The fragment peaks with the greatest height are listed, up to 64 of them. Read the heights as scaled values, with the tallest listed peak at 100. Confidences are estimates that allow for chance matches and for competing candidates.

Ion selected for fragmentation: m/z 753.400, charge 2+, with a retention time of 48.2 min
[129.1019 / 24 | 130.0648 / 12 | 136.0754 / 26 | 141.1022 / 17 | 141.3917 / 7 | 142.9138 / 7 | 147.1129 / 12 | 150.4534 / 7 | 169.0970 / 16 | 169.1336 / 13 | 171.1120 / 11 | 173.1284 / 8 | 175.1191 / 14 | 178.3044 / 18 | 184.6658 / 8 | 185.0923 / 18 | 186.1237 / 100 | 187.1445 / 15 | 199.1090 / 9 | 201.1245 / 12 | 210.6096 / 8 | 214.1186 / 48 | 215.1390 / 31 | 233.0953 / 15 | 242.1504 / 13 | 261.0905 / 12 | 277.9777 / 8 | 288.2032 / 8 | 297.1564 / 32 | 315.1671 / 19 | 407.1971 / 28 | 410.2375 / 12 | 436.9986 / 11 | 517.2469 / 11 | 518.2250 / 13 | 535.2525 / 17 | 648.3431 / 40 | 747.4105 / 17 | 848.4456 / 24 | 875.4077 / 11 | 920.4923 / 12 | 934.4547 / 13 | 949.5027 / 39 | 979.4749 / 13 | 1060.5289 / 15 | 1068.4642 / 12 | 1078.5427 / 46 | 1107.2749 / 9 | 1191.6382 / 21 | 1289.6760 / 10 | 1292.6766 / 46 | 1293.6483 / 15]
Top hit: NVTLETTVIQMEK
Confidence: almost certain, 99%
Runners-up: none in contention
Calculated mass: 1504.7807 Da
Cleavages seen: 10 of 12
Peak identities: 147.11 y1; 407.20 y3; 535.25 y4; 648.34 y5; 747.41 y6; 848.45 y7; 949.50 y8; 1078.54 y9; 1191.64 y10; 1292.68 y11; 214.12 b2; 315.17 b3; 129.10 y1-H2O; 517.25 y4-H2O; 518.23 y4-NH3; 1060.53 y9-H2O; 297.16 b3-H2O; 410.24 b4-H2O; 186.12 a2; 173.13 int VT-CO; 187.14 int TL-CO; 201.12 int VT; 215.14 int TL; 233.10 int ME-CO; 242.15 int IQ; 261.09 int ME

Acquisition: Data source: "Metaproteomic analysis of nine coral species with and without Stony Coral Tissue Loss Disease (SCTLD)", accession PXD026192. Sample conditions: organism: Pseudodiploria strigosa; material: coral nubbin (tissue with skeleton). Digestion of the proteins employed trypsin. Instrument = Orbitrap Fusion Lumos.